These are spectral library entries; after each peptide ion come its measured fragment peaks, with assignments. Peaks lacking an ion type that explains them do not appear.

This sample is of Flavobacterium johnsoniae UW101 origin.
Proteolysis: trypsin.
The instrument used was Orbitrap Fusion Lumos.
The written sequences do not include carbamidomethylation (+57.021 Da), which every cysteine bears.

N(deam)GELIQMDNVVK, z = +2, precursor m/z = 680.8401
(302.098, 100)(b3) (833.414, 66)(y7) (946.498, 66)(y8) (415.181, 56)(b4) (705.356, 40)(y6)
(816.394, 34)(y7-NH3) (1059.574, 29)(y9) (459.292, 21)(y4) (173.055, 21)(b2) (274.103, 19)(a3)
Conf.: very high, 98%

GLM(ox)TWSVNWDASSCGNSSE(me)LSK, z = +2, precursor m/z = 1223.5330
(1240.545, 100)(y12) (1169.512, 90)(y11) (1355.566, 85)(y13) (1655.691, 79)(y15) (318.149, 68)(b3)
(234.145, 66)(y2) (1541.656, 52)(y14) (401.187, 51)(b4-H2O) (587.263, 44)(b5-H2O) (249.090, 42)(int M(ox)T)
(231.080, 40)(int M(ox)T-H2O) (1841.790, 37)(y17) (1082.476, 35)(y10) (995.447, 34)(y9) (171.113, 33)(b2)
(664.349, 33)(y6) (490.289, 33)(y4) (835.414, 32)(y8) (577.323, 30)(y5) (159.092, 30)(imm(W))
(347.229, 28)(y3)
Conf.: high, 85%